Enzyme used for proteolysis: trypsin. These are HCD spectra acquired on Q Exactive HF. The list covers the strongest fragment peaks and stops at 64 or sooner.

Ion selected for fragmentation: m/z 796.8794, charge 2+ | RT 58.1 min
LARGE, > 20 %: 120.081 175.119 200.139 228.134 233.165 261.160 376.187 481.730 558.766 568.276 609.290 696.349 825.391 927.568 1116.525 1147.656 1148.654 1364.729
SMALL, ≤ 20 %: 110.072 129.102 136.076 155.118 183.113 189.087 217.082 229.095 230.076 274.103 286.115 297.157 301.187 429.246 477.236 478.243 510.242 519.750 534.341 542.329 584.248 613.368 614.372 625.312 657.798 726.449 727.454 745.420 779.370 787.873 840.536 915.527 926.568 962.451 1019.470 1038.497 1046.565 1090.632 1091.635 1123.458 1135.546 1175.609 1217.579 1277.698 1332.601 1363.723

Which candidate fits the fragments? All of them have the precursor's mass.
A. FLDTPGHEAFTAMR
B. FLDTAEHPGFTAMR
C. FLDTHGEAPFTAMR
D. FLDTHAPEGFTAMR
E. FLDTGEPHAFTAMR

A. Matching b and y ions: 17 for A, 11 for B, 11 for C, 11 for D and 12 for E.

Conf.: 99%
Annotated peaks:
110.072  immonium H
120.081  immonium F
175.119  y1
189.087  int(DT-CO)
217.082  int(DT)
233.165  a2
261.160  b2
376.187  b3
477.236  b4
478.243  y4
481.730  y8++
510.242  y9++
558.766  y10++
609.290  y11++
625.312  y5
657.798  y12-H2O++
696.349  y6
787.873  precursor-H2O++
825.391  y7
962.451  y8
1019.470  y9
1116.525  y10
1217.579  y11
1332.601  y12